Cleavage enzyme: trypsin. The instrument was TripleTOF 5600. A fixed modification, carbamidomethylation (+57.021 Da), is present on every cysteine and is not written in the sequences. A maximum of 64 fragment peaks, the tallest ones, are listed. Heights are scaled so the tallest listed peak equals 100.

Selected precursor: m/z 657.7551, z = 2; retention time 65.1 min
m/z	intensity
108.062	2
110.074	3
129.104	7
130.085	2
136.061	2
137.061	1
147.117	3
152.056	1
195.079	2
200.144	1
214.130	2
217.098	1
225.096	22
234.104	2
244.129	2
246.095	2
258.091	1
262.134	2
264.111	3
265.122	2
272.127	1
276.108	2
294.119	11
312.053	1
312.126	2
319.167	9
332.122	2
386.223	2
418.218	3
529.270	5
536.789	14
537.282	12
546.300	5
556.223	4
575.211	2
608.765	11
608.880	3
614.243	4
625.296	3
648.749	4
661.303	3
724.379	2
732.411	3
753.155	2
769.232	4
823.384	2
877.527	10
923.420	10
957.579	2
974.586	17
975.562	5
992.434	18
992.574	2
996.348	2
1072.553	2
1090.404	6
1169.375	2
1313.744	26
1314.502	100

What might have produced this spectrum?
1) SHS[Phospho]FDDQVGDK, 99%

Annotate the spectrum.
110.074 imm(H); 129.104 y1-H2O; 130.085 y1-NH3; 225.096 b2; 244.129 y2-H2O; 272.127 int(VGD); 294.119 b3-H3PO4; 319.167 y3; 529.270 y5-NH3; 546.300 y5; 556.223 b5-H3PO4; 608.765 precursor-H3PO4++; 614.243 y10++; 648.749 precursor-H2O++; 661.303 y6; 769.232 b6; 923.420 y8; 992.434 y9-H3PO4; 996.348 b8; 1090.404 y9; 1314.502 precursor

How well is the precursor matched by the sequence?
That is an error of +2.4 ppm, since the calculated m/z is 657.7535.